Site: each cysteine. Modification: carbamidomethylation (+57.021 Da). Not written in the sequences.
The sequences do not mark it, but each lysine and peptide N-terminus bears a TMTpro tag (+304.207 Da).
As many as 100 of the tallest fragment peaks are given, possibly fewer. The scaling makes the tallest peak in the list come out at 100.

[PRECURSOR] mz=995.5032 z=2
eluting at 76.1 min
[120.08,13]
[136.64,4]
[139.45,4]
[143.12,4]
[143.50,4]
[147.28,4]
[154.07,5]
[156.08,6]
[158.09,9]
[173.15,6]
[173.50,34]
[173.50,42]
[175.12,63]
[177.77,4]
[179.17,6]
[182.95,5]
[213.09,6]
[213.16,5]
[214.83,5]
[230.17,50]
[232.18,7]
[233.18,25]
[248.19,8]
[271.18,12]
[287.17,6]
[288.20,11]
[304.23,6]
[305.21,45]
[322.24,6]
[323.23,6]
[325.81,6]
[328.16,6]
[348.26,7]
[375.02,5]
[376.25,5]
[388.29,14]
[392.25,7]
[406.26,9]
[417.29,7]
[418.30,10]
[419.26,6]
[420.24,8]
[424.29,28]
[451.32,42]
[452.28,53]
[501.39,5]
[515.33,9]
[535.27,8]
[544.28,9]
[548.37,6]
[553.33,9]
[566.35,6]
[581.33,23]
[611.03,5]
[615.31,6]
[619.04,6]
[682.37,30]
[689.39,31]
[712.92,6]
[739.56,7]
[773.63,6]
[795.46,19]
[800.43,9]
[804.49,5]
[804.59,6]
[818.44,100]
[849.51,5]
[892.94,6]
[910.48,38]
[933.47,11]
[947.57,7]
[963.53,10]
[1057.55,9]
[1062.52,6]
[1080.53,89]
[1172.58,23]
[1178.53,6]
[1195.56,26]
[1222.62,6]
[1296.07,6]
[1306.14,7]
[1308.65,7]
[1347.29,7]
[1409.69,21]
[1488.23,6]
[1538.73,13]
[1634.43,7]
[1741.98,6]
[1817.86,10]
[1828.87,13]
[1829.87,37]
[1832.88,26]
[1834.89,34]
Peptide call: FETIDFDESSGAVLR
Probability correct: 0.99
Elemental formula: C82[13C]7H137N19[15N]2O30 | Calculated mass: 1989.0016 Da | Mass error: -4.9 ppm | Share of listed intensity explained: 52% | Measured neutral mass: 1988.992 Da
Annotated peaks:
m/z 175.12: y1
m/z 288.20: y2
m/z 515.33: y5
m/z 689.39: y7
m/z 818.44: y8
m/z 933.47: y9
m/z 1080.53: y10
m/z 1195.56: y11
m/z 1308.65: y12
m/z 1409.69: y13
m/z 1538.73: y14
m/z 452.28: b1
m/z 581.33: b2
m/z 682.37: b3
m/z 795.46: b4
m/z 910.48: b5
m/z 1057.55: b6
m/z 1172.58: b7
m/z 158.09: y1-NH3
m/z 271.18: y2-NH3
m/z 800.43: y8-H2O
m/z 1062.52: y10-H2O
m/z 1178.53: y11-NH3
m/z 424.29: a1
m/z 553.33: a2
m/z 213.16: int(VL)
m/z 120.08: imm F
m/z 305.21: intact tag

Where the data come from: The specimen is from Rattus norvegicus. Sample details: material: whole brain. The digest was prepared with trypsin. Instrument: Orbitrap Fusion, HCD.